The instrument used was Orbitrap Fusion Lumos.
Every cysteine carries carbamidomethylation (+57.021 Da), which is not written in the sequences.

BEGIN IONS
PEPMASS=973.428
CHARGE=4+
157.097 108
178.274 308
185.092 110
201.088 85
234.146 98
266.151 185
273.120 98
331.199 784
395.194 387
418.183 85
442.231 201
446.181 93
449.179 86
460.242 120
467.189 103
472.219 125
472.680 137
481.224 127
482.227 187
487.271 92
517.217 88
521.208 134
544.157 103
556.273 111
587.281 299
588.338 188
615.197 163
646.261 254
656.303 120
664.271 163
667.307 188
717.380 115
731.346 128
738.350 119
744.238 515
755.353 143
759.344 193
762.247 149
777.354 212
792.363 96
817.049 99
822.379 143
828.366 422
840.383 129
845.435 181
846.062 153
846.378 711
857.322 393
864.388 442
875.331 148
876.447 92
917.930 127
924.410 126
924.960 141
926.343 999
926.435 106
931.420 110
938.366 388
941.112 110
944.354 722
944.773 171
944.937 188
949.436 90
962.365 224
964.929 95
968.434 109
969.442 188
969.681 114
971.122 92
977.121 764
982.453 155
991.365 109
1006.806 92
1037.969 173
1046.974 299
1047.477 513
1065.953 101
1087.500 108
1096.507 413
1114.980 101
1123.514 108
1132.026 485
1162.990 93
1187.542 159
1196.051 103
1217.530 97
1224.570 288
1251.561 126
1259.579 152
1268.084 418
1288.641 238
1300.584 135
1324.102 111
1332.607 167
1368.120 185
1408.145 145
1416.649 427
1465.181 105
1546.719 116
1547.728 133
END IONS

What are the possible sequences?
EQS[Phospho]HAEISPPAESGQAVEECKEEGEEKQEKEPSK
Match confidence: confident, 99%

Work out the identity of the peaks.
157.097: y3-H2O 2+ | 185.092: int(SP) | 201.088: int(AE) | 234.146: y2 | 266.151: int(PPA) | 273.120: int(SGQ) | 331.199: y3 | 395.194: int(PPAE) | 418.183: int(ECK) | 442.231: y4-H2O | 460.242: y4 | 472.680: b8-H2O 2+ | 481.224: b9-H3PO4 2+ | 482.227: int(PPAES) | 487.271: y8 2+ | 521.208: b9-H2O 2+ | 544.157: b4-H2O | 588.338: y5 | 615.197: b5-H2O | 664.271: b6-H3PO4 | 717.380: y6 | 731.346: y18 3+ | 744.238: b6-H2O | 762.247: b6 | 777.354: b7-H3PO4 | 845.435: y7 | 857.322: b7-H2O | 864.388: b8-H3PO4 | 875.331: b7 | 917.930: y15 2+ | 944.354: b8-H2O | 944.773: y25 3+ | 962.365: b8 | 977.121: y26 3+ | 982.453: y16 2+ | 1037.969: y17-H2O 2+ | 1046.974: y17 2+ | 1047.477: y17 2+ isotope | 1087.500: y18-H2O 2+ | 1096.507: y18 2+ | 1123.514: y19-NH3 2+ | 1132.026: y19 2+ | 1196.051: y20 2+ | 1224.570: y21 2+ | 1259.579: y22-NH3 2+ | 1268.084: y22 2+ | 1288.641: y11 | 1324.102: y23-NH3 2+ | 1332.607: y23 2+ | 1368.120: y24 2+ | 1408.145: y25-NH3 2+ | 1416.649: y25 2+ | 1465.181: y26 2+ | 1546.719: y13 | 1547.728: y13 isotope

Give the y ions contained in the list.
y2, y3, y4, y5, y6, y7, y8, y11, y13, y15, y16, y17, y18, y19, y20, y21, y22, y23, y24, y25 and y26.

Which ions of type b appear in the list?
b6, b7 and b8.

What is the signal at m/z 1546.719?
m/z 1546.719, ion y13, the last 13 residues (EEGEEKQEKEPSK), charge 1+.